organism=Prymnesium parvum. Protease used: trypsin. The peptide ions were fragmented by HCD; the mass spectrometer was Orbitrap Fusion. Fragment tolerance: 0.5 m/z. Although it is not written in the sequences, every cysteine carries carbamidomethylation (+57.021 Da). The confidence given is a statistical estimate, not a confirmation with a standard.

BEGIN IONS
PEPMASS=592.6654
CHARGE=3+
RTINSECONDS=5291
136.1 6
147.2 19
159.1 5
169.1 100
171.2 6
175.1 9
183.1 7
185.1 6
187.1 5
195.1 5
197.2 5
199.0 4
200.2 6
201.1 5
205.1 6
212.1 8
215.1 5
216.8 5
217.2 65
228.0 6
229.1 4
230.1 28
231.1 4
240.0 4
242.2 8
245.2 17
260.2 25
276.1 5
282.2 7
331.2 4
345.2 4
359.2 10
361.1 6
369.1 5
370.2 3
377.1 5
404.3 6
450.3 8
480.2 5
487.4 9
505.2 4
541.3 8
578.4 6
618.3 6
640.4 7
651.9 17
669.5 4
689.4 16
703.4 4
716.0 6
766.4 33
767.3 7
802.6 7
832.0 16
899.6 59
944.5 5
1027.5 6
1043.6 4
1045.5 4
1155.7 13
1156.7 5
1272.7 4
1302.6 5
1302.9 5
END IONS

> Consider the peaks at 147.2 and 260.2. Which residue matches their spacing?
Peak-to-peak difference 113.0; matches leucine or isoleucine (L/I), residue mass 113.1.

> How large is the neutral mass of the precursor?
Evaluating 3 × (m/z − 1.00728) gives 1774.974 Da.

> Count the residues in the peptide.
16 residues long.

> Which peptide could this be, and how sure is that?
LMTQFGAKPLAMQVLK (very strong, 99%)

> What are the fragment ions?
147.2 y1; 217.2 a2; 242.2 y2-H2O; 245.2 b2; 260.2 y2; 359.2 y3; 450.3 y8²⁺; 487.4 y4; 578.4 y11²⁺; 618.3 y5; 651.9 y12²⁺; 689.4 y6; 716.0 y13²⁺; 766.4 y14²⁺; 802.6 y7; 832.0 y15²⁺; 899.6 y8; 1155.7 y11; 1156.7 y11 iso1; 1272.7 b12-NH3; 1302.9 y12

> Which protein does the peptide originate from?
V-type proton ATPase subunit H (AB1Y20_004978, A0AB34J4X6), residues 414 to 429.

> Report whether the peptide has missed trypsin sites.
No missed cleavages.

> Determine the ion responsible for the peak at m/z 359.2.
The ion at m/z 359.2 is y3, corresponding to the last 3 residues (VLK), charge 1+.

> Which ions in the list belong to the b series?
b2.